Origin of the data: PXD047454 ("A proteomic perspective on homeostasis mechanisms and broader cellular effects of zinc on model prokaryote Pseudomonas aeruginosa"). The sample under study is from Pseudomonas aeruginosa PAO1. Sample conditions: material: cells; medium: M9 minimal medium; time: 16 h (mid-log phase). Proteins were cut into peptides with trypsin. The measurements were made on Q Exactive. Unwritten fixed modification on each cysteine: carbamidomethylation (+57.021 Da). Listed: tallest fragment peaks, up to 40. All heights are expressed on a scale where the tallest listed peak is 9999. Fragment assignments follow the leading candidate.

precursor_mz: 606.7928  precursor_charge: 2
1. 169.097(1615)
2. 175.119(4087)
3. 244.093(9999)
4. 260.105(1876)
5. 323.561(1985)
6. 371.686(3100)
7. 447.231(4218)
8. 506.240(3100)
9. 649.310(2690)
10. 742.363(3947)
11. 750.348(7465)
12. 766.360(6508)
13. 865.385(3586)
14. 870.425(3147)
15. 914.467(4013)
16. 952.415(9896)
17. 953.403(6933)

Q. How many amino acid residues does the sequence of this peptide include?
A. Peptide length = 10 residues.

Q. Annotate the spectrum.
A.
y1 +R	175.119
y4 +EMA	506.240
y6 +HV	742.363
y6++	371.686
y7 +Q	870.425
b2 +DQ	244.093

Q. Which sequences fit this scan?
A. DQVQHVEMAR, probability 99%

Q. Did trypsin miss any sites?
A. The peptide contains none.